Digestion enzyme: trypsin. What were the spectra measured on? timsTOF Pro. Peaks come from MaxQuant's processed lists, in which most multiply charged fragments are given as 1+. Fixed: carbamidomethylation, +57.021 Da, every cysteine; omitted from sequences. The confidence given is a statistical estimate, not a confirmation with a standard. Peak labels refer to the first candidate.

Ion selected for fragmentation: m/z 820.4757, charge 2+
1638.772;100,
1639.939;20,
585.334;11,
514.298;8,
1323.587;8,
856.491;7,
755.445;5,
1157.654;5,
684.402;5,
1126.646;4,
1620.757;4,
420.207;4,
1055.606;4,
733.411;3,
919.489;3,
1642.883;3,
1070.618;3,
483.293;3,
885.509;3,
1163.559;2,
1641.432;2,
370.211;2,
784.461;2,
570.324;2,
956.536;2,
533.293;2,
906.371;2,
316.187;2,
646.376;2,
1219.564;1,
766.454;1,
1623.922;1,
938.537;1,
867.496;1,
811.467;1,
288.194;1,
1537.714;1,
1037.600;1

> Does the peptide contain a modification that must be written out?
Yes. Modification list: hydroxyisobutyrylation on K8.

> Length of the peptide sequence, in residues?
It contains 16 residues.

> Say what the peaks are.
{"precursor": 1639.939, "y_5": 585.334, "y_4": 514.298, "y_8": 856.491, "y_7": 755.445, "y_10": 1157.654, "y_6": 684.402, "b_12": 1126.646, "b_11": 1055.606, "b_15^2": 733.411, "y_9": 1070.618, "b_6": 483.293, "b_9": 885.509, "b_5": 370.211, "b_8": 784.461, "b_7": 570.324, "b_10": 956.536, "b_8-18": 766.454, "b_10-18": 938.537, "b_9-18": 867.496, "precursor-18^2": 811.467, "b_11-18": 1037.600}

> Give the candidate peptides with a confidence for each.
1. GVAAAISK(hib)TAVAPIER, probability 90%

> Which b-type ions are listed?
b5, b6, b7, b8, b9, b10, b11, b12 and b15.